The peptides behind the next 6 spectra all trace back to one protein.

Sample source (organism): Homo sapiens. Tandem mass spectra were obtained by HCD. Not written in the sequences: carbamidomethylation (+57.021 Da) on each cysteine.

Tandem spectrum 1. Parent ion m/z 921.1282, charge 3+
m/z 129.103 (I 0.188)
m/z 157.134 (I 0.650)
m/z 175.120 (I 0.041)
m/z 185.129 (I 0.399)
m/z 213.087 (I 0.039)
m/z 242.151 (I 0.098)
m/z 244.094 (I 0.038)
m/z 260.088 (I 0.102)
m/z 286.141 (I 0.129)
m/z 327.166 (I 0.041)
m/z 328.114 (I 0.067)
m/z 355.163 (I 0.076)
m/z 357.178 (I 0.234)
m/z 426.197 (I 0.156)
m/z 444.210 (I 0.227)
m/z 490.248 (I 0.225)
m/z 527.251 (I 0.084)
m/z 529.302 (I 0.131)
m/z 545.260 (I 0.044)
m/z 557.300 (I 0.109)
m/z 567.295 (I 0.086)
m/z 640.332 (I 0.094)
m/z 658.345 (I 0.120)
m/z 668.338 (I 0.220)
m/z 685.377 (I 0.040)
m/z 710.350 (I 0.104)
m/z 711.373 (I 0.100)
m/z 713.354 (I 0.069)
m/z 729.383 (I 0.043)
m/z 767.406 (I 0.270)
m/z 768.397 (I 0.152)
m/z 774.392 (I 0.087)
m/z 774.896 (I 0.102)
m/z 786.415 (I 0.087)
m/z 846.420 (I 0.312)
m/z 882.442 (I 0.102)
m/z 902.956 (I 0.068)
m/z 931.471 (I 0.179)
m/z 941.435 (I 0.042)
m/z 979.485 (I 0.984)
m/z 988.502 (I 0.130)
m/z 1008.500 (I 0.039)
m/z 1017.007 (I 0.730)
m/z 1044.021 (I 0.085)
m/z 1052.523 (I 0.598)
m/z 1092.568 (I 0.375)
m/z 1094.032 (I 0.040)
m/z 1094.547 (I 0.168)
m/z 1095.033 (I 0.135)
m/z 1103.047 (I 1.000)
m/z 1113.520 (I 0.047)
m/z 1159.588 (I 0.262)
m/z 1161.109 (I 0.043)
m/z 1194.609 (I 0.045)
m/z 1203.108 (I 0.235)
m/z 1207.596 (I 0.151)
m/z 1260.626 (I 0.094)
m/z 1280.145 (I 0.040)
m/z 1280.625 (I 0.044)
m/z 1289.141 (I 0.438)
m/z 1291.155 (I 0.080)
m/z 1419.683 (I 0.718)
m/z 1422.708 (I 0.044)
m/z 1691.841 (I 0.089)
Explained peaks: y21++ = 1103.047, y8+ = 979.485, y19++ = 1017.007, y12+ = 1419.683, a2+ = 157.134, y20++ = 1052.523, y25++ = 1289.141, b2+ = 185.129, y9+ = 1092.568, y15++ = 846.420, y6+ = 767.406, y22++ = 1159.588, y23++ = 1203.108, b4+ = 357.178, b5+ = 444.210, y8++ = 490.248, y5+ = 668.338, y17++ = 931.471, y21-NH3++ = 1094.547, b5-H2O+ = 426.197, b9-H2O+ = 768.397, y10+ = 1207.596, a6+ = 529.302, y18++ = 988.502, int. LGD = 286.141, b7+ = 658.345, b6+ = 557.300, y12++ = 710.350, y7+ = 882.442, int. GDS = 260.088, y13++ isotope = 774.896, b8-H2O+ = 711.373, b3+ = 242.151, y24++ = 1260.626, b7-H2O+ = 640.332, y15+ = 1691.841, y13++ = 774.392, y4+ = 567.295, y20-NH3++ = 1044.021, y16++ = 902.956, int. PDD = 328.114, y25-NH3++ = 1280.625, b8+ = 729.383, y1+ = 175.120, y21-H2O++ = 1094.032, y19-NH3++ = 1008.500, int. PD = 213.087
Peptide call: ALGDSLTAGNGIGSKPDDLPDVTTQYR [0.99]

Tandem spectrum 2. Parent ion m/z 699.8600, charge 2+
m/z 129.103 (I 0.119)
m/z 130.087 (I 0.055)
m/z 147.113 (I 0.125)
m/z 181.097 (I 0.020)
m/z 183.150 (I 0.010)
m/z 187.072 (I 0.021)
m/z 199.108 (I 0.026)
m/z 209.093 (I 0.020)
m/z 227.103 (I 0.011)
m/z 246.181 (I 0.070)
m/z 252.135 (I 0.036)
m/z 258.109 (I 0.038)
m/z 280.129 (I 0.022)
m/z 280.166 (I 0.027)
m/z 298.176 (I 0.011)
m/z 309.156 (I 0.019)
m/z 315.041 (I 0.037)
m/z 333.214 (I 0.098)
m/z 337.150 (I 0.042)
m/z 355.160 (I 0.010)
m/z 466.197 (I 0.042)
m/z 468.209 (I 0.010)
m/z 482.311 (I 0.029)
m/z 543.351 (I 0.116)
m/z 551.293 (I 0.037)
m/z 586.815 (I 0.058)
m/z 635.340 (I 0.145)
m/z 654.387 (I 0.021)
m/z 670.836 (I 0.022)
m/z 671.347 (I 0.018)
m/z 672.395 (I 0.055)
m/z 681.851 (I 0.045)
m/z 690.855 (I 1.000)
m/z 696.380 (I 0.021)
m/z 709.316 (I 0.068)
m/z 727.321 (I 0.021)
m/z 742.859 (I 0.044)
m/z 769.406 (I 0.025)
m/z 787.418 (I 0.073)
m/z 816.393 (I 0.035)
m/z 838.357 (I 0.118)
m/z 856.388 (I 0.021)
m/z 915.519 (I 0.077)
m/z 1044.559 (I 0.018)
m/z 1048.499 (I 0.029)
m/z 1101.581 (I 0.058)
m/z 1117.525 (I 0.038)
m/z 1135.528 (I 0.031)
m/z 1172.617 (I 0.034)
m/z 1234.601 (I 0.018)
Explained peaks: parent-H2O++ = 690.855, y12++ = 635.340, y1+ = 147.113, y1-H2O+ = 129.103, b8-H2O+ = 838.357, y5+ = 543.351, y3+ = 333.214, y8+ = 915.519, y7+ = 787.418, y2+ = 246.181, b7-H2O+ = 709.316, y11++ = 586.815, y10+ = 1101.581, y1-NH3+ = 130.087, y6+ = 672.395, b5-H2O+ = 466.197, b4-H2O+ = 337.150, int. AGE = 258.109, y10++ = 551.293, y11+ = 1172.617, b11-H2O+ = 1135.528, b10-H2O+ = 1048.499, int. PLS-H2O = 280.166, a2+ = 199.108, y7-H2O+ = 769.406, b3-H2O+ = 280.129, b7+ = 727.321, y6-H2O+ = 654.387, int. GE = 187.072, b2-H2O+ = 209.093, b12-H2O+ = 1234.601, y9+ = 1044.559, int. PLS = 298.176, b2+ = 227.103, b9-H2O++ = 468.209, b4+ = 355.160
Peptide call: EPAGEKDEPLSVK [0.99]

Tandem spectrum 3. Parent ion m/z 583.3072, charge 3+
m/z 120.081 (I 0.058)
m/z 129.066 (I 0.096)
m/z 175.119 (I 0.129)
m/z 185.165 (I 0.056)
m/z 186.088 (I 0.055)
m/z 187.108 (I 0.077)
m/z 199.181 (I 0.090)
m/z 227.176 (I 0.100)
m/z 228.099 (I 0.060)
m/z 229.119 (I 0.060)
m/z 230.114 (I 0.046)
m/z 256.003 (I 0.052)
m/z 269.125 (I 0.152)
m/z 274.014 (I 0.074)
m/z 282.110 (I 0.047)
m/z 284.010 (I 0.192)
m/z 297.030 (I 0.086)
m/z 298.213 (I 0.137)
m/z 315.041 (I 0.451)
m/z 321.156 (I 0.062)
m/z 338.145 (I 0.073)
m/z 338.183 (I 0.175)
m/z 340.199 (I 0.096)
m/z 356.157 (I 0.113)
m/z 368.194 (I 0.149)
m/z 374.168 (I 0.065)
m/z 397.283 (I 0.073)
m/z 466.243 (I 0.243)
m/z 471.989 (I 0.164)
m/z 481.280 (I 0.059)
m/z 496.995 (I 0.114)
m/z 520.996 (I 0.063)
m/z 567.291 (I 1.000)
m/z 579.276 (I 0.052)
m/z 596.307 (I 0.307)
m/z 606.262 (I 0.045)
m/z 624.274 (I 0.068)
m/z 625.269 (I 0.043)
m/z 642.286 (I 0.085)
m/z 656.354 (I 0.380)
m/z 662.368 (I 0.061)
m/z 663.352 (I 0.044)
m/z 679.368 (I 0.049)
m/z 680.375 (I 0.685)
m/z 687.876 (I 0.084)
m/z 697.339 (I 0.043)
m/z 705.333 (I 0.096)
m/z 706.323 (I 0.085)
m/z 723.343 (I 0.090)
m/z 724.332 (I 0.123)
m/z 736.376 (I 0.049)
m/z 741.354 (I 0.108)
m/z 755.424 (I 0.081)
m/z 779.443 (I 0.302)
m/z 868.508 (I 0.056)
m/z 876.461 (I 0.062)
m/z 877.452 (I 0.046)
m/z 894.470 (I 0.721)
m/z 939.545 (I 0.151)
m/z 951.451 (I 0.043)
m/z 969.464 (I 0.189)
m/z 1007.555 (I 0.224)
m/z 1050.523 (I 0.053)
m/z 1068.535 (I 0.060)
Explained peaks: y4+ = 567.291, y7+ = 894.470, y5+ = 680.375, int. PGNVLD = 596.307, y6+ = 779.443, y3+ = 466.243, y8+ = 1007.555, b11+ = 969.464, y2+ = 338.183, int. PGN = 269.125, int. PGNV = 368.194, y1+ = 175.119, b9-NH3+ = 724.332, b5-H2O+ = 356.157, b9+ = 741.354, b2+ = 129.066, b9-H2O+ = 723.343, b8+ = 642.286, y12++ = 687.876, b8-H2O+ = 624.274, b5+ = 374.168, y2-NH3+ = 321.156, y7-H2O+ = 876.461, y5-H2O+ = 662.368, int. LD = 229.119, b12+ = 1068.535, int. PGNVL = 481.280, b3+ = 186.088, b12-H2O+ = 1050.523, y12-NH3++ = 679.368, y7-NH3+ = 877.452, int. TQ = 230.114, y5-NH3+ = 663.352, b11-H2O+ = 951.451
Peptide call: GAGSTPGNVLDVLTQYR [0.99]

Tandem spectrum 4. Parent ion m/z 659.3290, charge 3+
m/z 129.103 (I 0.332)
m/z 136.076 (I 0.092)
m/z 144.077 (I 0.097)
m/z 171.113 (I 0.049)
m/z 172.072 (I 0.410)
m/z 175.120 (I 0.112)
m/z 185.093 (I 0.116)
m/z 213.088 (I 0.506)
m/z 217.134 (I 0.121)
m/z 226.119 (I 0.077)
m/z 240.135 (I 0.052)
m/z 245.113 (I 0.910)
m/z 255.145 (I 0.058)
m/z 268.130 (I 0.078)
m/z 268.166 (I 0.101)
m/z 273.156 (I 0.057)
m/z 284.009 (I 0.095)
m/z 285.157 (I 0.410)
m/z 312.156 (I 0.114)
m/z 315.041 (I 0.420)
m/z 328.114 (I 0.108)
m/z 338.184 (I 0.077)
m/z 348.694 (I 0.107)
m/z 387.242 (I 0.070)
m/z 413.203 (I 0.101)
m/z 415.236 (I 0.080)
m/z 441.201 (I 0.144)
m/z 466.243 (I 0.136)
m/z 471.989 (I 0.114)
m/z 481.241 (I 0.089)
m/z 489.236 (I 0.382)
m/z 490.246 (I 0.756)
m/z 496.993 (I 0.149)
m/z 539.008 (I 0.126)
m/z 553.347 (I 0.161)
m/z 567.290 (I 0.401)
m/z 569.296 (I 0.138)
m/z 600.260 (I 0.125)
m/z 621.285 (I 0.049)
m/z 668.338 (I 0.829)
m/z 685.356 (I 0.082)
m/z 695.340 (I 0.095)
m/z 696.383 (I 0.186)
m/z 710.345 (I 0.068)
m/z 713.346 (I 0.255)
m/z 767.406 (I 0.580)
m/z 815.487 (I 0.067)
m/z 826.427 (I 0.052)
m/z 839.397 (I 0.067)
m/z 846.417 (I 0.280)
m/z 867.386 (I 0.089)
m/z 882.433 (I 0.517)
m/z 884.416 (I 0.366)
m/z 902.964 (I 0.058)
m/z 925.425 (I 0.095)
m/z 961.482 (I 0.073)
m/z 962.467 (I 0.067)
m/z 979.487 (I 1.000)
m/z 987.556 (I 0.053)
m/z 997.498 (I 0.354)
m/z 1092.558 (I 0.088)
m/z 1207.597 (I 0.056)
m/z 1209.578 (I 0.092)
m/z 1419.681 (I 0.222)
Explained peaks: y8+ = 979.487, y5+ = 668.338, y8++ = 490.246, y6+ = 767.406, y7+ = 882.433, int. PD = 213.088, b2+ = 172.072, b3+ = 285.157, y4+ = 567.290, b9+ = 884.416, b10+ = 997.498, y15++ = 846.417, y12+ = 1419.681, int. PDDL = 441.201, y3+ = 466.243, int. PD-CO = 185.093, int. PDV = 312.156, y1+ = 175.120, int. PDD = 328.114, int. PDVT = 413.203, a2+ = 144.077, b12+ = 1209.578, Y immonium = 136.076, b9-NH3+ = 867.386, y8-H2O++ = 481.241, b3-NH3+ = 268.130, y2+ = 338.184, y8-H2O+ = 961.482, y12++ = 710.345, y8-NH3+ = 962.467, y16++ = 902.964, int. GSK-H2O = 255.145, int. GSK = 273.156, y10+ = 1207.597, int. GI = 171.113
Peptide call: NGIGSKPDDLPDVTTQYR [0.99]

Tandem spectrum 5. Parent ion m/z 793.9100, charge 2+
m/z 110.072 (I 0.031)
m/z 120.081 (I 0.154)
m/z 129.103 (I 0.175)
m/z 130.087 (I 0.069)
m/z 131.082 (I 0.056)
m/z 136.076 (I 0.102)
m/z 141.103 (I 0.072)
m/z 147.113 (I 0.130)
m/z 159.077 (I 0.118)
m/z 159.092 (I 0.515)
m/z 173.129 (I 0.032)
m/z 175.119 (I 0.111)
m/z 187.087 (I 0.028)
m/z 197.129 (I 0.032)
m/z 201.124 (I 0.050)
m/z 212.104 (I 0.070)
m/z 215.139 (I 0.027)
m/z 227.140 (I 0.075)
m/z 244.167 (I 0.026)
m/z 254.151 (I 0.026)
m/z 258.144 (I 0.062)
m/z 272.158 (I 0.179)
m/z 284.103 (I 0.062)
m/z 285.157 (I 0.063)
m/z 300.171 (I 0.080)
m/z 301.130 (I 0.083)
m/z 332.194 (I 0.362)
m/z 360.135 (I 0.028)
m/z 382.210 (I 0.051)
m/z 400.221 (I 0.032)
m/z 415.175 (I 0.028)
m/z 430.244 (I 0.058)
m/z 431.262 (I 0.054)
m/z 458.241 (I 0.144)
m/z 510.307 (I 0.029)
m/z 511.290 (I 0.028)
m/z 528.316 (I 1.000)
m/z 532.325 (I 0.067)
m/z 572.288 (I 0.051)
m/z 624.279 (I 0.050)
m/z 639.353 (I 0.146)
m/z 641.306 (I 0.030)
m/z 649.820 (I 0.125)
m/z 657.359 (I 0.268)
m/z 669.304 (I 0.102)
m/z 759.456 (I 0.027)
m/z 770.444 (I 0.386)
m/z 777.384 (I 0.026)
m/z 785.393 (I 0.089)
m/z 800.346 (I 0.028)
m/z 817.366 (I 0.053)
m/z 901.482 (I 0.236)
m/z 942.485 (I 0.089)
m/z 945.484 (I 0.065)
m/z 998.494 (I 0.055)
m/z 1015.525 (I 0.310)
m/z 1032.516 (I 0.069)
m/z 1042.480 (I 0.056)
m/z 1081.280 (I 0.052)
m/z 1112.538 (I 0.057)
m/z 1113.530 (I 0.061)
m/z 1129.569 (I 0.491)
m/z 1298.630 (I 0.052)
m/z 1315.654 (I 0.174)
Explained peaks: y5+ = 528.316, W immonium = 159.092, y10+ = 1129.569, y7+ = 770.444, y3+ = 332.194, y9+ = 1015.525, y6+ = 657.359, y8+ = 901.482, b3+ = 272.158, y1-H2O+ = 129.103, y11+ = 1315.654, y6-H2O+ = 639.353, b4+ = 458.241, y1+ = 147.113, y11-NH3++ = 649.820, b2+ = 159.077, b6-NH3+ = 669.304, parent-NH3++ = 785.393, int. WN = 301.130, int. LW = 300.171, y1-NH3+ = 130.087, int. VGQ = 285.157, y2-NH3+ = 258.144, a4+ = 430.244, y10-NH3+ = 1112.538, a2+ = 131.082, y9-NH3+ = 998.494, y4+ = 431.262, b7+ = 817.366, y11-NH3+ = 1298.630, b5+ = 572.288, int. PVGQ = 382.210, int. PV = 197.129, y5-NH3+ = 511.290, int. NNM = 360.135, int. WNN = 415.175, b7-NH3+ = 800.346, b3-H2O+ = 254.151, a3+ = 244.167
Peptide call: SALWNNMLEPVGQK [0.99]

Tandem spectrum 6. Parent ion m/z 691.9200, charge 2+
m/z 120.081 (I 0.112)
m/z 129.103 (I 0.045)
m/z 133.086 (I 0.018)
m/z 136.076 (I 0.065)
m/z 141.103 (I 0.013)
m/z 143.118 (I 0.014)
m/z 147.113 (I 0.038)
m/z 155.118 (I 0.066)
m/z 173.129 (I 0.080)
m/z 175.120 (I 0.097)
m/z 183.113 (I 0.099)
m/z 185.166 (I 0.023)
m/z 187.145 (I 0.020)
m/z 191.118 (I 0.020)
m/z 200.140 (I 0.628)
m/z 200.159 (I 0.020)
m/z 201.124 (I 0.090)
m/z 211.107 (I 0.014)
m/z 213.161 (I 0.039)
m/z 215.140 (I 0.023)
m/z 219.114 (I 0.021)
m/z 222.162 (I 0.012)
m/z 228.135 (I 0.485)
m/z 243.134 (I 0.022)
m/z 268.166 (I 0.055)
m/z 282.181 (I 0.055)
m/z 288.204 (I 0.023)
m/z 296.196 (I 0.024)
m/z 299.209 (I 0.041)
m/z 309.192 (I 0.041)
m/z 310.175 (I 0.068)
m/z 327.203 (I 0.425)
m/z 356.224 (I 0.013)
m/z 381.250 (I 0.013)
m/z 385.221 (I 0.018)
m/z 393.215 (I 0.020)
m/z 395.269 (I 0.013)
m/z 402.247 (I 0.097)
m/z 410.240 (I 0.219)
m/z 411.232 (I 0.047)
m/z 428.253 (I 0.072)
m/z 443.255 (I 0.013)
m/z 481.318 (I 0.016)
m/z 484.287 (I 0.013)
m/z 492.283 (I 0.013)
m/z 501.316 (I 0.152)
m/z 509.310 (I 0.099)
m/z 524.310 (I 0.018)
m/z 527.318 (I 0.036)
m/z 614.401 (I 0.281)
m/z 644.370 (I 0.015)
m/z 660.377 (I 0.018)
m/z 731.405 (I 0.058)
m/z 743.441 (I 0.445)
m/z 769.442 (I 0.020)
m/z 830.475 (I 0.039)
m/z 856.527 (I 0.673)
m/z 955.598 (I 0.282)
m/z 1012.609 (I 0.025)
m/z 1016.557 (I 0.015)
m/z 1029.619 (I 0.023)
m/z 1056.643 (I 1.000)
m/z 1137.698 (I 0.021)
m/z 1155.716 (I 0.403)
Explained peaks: y9+ = 1056.643, y7+ = 856.527, a2+ = 200.140, b2+ = 228.135, y6+ = 743.441, b3+ = 327.203, y10+ = 1155.716, y8+ = 955.598, y5+ = 614.401, b4-H2O+ = 410.240, y4+ = 501.316, b5-H2O+ = 509.310, int. VT-H2O = 183.113, y3+ = 402.247, y1+ = 175.120, int. VT = 201.124, int. VT-CO = 173.129, b4+ = 428.253, b3-NH3+ = 310.175, a3+ = 299.209, b3-H2O+ = 309.192, int. LV = 213.161, b5+ = 527.318, int. LE-CO = 215.140, int. LV-CO = 185.166, y2+ = 288.204, int. LE = 243.134, y10-H2O+ = 1137.698, b7+ = 769.442, y3-NH3+ = 385.221, b2-NH3+ = 211.107, y4-NH3+ = 484.287
Peptide call: NLVTVLEIVNLR [0.99]

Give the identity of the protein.
Phospholipase B1, membrane-associated (PLB1, Q6P1J6).

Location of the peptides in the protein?
EPAGEKDEPLSVK (314-326), GAGSTPGNVLDVLTQYR (406-422), NLVTVLEIVNLR (551-562), SALWNNMLEPVGQK (666-679), ALGDSLTAGNGIGSKPDDLPDVTTQYR (743-769), NGIGSKPDDLPDVTTQYR (752-769).

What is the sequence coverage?
Coverage 6% (83/1458 residues).